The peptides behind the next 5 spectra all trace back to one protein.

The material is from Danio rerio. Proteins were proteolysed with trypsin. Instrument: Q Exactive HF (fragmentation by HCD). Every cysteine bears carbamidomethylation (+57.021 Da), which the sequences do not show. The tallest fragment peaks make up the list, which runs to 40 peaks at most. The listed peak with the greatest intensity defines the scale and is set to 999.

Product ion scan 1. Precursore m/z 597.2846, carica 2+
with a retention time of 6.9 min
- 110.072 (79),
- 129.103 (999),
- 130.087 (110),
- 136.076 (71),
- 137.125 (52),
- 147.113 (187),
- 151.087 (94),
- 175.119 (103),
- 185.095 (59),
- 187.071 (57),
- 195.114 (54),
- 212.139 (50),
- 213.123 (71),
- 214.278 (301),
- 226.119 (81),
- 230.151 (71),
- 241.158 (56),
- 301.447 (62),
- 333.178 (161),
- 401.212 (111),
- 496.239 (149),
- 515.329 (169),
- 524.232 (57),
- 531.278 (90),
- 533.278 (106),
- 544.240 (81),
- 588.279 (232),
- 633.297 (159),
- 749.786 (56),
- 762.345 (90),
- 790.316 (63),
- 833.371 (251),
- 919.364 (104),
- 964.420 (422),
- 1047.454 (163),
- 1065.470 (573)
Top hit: KTMAEHYGEK [99%]
Fragment assignments:
immonium H: 110.07
y1-18: 129.10
y1-17: 130.09
immonium Y: 136.08
y1: 147.11
internal-GE: 187.07
b2-18: 212.14
b2-17: 213.12
b2: 230.15
y3: 333.18
y4: 496.24
b9^2: 524.23
b5-17: 544.24
precursor-18^2: 588.28
y5: 633.30
y6: 762.35
y7: 833.37
y8: 964.42
b9: 1047.45
y9: 1065.47

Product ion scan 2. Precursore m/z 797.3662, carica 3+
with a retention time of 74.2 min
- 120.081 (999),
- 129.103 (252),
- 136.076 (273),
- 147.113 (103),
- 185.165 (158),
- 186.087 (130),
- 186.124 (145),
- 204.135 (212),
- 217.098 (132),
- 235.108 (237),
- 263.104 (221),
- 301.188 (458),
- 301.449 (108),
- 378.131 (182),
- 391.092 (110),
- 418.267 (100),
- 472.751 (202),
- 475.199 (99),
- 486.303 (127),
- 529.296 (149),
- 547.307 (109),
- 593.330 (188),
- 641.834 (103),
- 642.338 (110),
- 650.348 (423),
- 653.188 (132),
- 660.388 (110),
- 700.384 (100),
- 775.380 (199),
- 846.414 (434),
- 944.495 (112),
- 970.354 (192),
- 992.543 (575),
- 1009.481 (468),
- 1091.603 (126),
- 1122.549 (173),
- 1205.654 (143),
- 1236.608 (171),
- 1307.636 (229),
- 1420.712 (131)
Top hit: FDDCDFGLLANLYACEGKPGK [99%]
Fragment assignments:
immonium F: 120.08
y1-18: 129.10
immonium Y: 136.08
y1: 147.11
internal-AN: 186.09
y2-18: 186.12
y2: 204.14
a2: 235.11
b2: 263.10
y3: 301.19
b3: 378.13
internal-DDC: 391.09
internal-CEGK: 475.20
y5: 486.30
b5: 653.19
y7: 775.38
y8: 846.41
b8: 970.35
y9: 1009.48
y11: 1236.61
y12: 1307.64
y13: 1420.71

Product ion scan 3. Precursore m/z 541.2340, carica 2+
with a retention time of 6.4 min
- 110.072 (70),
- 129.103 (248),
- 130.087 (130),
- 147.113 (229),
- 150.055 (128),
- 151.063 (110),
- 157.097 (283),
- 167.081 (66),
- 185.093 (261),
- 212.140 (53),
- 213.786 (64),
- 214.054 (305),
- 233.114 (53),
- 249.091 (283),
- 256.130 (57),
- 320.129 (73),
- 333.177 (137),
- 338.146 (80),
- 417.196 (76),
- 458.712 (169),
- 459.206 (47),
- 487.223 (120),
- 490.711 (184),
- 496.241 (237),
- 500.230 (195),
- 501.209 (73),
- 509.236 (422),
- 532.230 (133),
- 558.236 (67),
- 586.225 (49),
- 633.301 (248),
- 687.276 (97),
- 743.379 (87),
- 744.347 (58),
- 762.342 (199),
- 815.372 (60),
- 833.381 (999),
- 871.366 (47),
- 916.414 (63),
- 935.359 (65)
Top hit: TM(+15.99)AEHYGEK [99%]
Fragment assignments:
immonium H: 110.07
y1-18: 129.10
y1-17: 130.09
y1: 147.11
b2-64: 185.09
b2: 249.09
b3-64: 256.13
b3: 320.13
y3: 333.18
internal-AEH: 338.15
y7^2: 417.20
y8-64^2: 458.71
y8^2: 490.71
y4: 496.24
internal-AEHY: 501.21
precursor-64^2: 509.24
precursor-18^2: 532.23
a5: 558.24
b5: 586.23
y5: 633.30
y6: 762.34
y7-18: 815.37
y7: 833.38
b8-64: 871.37
y8-64: 916.41
b8: 935.36

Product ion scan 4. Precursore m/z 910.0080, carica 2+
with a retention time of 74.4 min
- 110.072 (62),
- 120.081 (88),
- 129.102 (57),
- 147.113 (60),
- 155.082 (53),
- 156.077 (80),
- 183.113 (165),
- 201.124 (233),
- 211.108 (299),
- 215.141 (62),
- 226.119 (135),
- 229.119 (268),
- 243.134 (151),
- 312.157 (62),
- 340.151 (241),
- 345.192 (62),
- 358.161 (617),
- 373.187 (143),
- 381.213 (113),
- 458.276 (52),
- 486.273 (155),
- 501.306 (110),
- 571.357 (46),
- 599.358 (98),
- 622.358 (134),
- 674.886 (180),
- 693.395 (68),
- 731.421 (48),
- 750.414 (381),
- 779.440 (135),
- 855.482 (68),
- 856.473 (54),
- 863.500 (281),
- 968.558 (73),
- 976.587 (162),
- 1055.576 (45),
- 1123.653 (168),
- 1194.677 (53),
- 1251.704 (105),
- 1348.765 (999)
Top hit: EVELPGAFILGAGAISFK [99%]
Fragment assignments:
immonium F: 120.08
y1-18: 129.10
y1: 147.11
internal-PG: 155.08
a2: 201.12
b2-18: 211.11
internal-EL-28: 215.14
internal-PGA: 226.12
b2: 229.12
internal-EL: 243.13
b3-18: 340.15
b3: 358.16
internal-PGAF: 373.19
y3: 381.21
internal-PGAFI: 486.27
internal-PGAFIL: 599.36
y6: 622.36
y14^2: 674.89
y7: 693.40
y15^2: 731.42
y8: 750.41
y9: 863.50
y10: 976.59
y11: 1123.65
y12: 1194.68
y13: 1251.70
y14: 1348.77

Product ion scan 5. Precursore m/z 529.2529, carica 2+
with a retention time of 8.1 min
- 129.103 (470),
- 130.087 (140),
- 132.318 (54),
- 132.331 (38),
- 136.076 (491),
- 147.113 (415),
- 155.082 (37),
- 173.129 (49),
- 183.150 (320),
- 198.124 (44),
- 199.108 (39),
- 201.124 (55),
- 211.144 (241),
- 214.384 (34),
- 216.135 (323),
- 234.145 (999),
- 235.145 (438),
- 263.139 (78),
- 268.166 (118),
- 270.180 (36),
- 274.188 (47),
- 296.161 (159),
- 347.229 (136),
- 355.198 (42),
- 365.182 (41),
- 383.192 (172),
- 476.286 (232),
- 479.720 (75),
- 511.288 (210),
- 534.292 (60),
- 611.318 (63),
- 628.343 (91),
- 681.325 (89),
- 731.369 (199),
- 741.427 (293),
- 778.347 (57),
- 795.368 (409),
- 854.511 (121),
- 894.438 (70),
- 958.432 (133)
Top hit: VYNM(+15.99)NSVSK [99%]
Fragment assignments:
y1-18: 129.10
y1-17: 130.09
immonium Y: 136.08
y1: 147.11
y2-18: 216.14
y2: 234.15
a2: 235.15
b2: 263.14
y8^2: 479.72
y5: 534.29
y6: 681.33
y7-64: 731.37
y7-17: 778.35
y7: 795.37
y8-64: 894.44
y8: 958.43

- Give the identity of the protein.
  Ester hydrolase C11orf54 homolog (zgc:85789, Q6NWE0).

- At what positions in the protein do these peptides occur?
  VYNMNSVSK (81-89), EVELPGAFILGAGAISFK (90-107), FDDCDFGLLANLYACEGKPGK (153-173), KTMAEHYGEK (194-203), TMAEHYGEK (195-203).

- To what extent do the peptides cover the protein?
  58 of 319 residues, which is 18%.